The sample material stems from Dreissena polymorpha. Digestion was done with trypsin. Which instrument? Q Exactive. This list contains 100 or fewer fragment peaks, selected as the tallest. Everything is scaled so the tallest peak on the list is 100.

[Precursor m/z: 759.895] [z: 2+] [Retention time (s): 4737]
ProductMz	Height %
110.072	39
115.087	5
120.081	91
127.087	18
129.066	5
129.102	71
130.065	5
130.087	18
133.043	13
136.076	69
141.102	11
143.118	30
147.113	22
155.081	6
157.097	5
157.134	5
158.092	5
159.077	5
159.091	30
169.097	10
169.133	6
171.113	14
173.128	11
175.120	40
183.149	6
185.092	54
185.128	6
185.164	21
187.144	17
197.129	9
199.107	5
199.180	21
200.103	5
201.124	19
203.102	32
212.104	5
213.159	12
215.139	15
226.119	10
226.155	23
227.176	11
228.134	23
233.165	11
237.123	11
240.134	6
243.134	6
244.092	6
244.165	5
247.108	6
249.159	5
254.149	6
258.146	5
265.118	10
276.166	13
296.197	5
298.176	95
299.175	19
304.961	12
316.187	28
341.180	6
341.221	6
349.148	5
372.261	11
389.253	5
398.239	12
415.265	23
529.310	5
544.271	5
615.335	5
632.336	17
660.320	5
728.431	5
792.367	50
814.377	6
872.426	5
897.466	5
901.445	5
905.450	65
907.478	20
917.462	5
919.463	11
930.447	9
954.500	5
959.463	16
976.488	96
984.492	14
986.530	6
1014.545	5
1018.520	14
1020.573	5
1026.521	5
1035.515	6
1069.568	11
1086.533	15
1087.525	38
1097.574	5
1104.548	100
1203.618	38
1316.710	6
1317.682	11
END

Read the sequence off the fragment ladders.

From precursor m/z 759.895 and charge 2+, the neutral mass comes to 1517.775 Da.

y series, C-terminal end first, starting from the mass of water plus a proton (19.018):
y1 175.120: +156.102 = R
y2 276.166: +101.046 = T
y3 389.253: +113.087 = L/I
y5 632.336: +243.083 = maybe D + Q, or E + N, or G + W; order not shown
y6 792.367: +160.031 = C(+57.02)
y7 905.450: +113.083 = L/I
y8 976.488: +71.038 = A
y9 1104.548: +128.060 = Q
y10 1203.618: +99.070 = V
y11 1316.710: +113.092 = L/I
Going from the last y ion to the whole peptide (MH+): 202.07 = maybe A + M, or D + S; order not shown

Stepping through the b ions from the N-terminus, beginning from a proton (1.007):
b2 203.102: +202.095 = maybe A + M, or T + T; order not shown
b3 316.187: +113.085 = L/I

Together the steps give [202.095]LVQALC[+57.0215][243.083]LTR, with each open stretch written as its mass. Leu and Ile weigh the same, so both are written L.

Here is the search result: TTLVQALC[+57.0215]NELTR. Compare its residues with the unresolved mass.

TT weighs 202.095, for the gap of 202.095.
NE weighs 243.086, for the gap of 243.083.
The whole peptide comes to 1517.787 Da, against 1517.775 measured.

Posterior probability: 90%
Marked peaks:
* 133.043 = Imm-C(cam)
* 157.134 = internal AL-CO
* 158.092 = y1-NH3
* 175.120 = y1
* 185.092 = b2-H2O
* 185.128 = internal AL
* 185.164 = internal LV-CO
* 187.144 = internal TL-CO
* 197.129 = internal TL-H2O
* 200.103 = internal QA
* 203.102 = b2
* 213.159 = internal LV
* 215.139 = internal TL
* 228.134 = internal VQ
* 243.134 = internal EL
* 244.092 = internal NE
* 276.166 = y2
* 298.176 = b3-H2O
* 316.187 = b3
* 341.221 = internal LVQ
* 389.253 = y3
* 632.336 = y5
* 792.367 = y6
* 905.450 = y7
* 959.463 = y8-NH3
* 976.488 = y8
* 984.492 = b9-NH3
* 1086.533 = y9-H2O
* 1087.525 = y9-NH3
* 1104.548 = y9
* 1203.618 = y10
* 1316.710 = y11